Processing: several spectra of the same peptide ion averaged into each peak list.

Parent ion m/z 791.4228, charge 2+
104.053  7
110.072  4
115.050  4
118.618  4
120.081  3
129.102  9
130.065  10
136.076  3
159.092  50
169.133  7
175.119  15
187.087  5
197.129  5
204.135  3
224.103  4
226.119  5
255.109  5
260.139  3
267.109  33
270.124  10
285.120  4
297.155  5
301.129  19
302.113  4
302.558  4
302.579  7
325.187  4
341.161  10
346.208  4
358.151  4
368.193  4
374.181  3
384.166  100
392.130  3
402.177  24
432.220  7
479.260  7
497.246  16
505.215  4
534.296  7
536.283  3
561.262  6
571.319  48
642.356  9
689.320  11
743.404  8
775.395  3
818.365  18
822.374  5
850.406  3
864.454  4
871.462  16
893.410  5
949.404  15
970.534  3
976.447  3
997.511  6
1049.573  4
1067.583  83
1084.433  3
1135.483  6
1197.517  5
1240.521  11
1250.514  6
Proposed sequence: (carb)-AWTIPVGATAPQAAGK, 99%
Mods: carbamylation on the N-terminus; Elemental formula: C71H112N20O21; Intensity explained: 62%; Bond coverage: 11 of 15; Protein: Ribosome-binding ATPase YchF (ychF, P0ABU2); Residues: 292-307; Order not fixed by the main ion series: G7-A8, P11-Q12, G15-K16
Ions assigned:
115.050 → b1
129.102 → y1-H2O
159.092 → immonium W
169.133 → int. PV-CO
197.129 → int. PV
204.135 → y2
226.119 → int. PQ
297.155 → int. APQ
301.129 → b2
325.187 → int. PVGA
346.208 → y4
368.193 → int. APQA
374.181 → a3
384.166 → b3-H2O
402.177 → b3
497.246 → b4-H2O
534.296 → y12(2+)
571.319 → y6
642.356 → y7
743.404 → y8
871.462 → y10
970.534 → y11
1049.573 → y12-H2O
1067.583 → y12

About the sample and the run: The sample was prepared from Escherichia coli. Precursors were fragmented using HCD.